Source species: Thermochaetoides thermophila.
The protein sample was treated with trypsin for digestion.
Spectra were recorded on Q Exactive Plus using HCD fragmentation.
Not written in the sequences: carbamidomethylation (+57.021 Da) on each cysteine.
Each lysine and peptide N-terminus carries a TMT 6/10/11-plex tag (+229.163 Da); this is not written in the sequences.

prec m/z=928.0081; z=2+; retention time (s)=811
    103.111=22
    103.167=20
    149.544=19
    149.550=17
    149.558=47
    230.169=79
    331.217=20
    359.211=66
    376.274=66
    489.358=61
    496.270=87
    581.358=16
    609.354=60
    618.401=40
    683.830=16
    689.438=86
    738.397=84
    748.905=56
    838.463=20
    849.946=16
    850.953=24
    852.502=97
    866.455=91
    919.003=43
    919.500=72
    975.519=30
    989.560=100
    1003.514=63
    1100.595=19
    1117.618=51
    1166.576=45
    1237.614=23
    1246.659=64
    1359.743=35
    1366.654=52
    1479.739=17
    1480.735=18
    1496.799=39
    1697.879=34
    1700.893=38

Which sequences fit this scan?
EHLEQHYAELK - 0.99

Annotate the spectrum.
mz,ion
230.169,cleaved tag
331.217,a1
359.211,b1
376.274,y1
489.358,y2
496.270,b2
581.358,a3
609.354,b3
618.401,y3
683.830,b9²⁺
689.438,y4
738.397,b4
748.905,y10²⁺
838.463,a5
852.502,y5
866.455,b5
919.003,p-H2O²⁺
919.500,p-NH3²⁺
975.519,a6
989.560,y6
1003.514,b6
1100.595,y7-NH3
1117.618,y7
1166.576,b7
1237.614,b8
1246.659,y8
1359.743,y9
1366.654,b9
1479.739,b10
1480.735,b10 iso1
1496.799,y10

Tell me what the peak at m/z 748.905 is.
The peak at m/z 748.905 is assigned to y10²⁺, which represents the last 10 residues (HLEQHYAELK), charge 2+.

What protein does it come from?
Nucleoside diphosphate kinase (CTHT_0064950, G0SG41, Chaetomium thermophilum), residues 46 to 56.

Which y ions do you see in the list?
y1, y2, y3, y4, y5, y6, y7, y8, y9 and y10.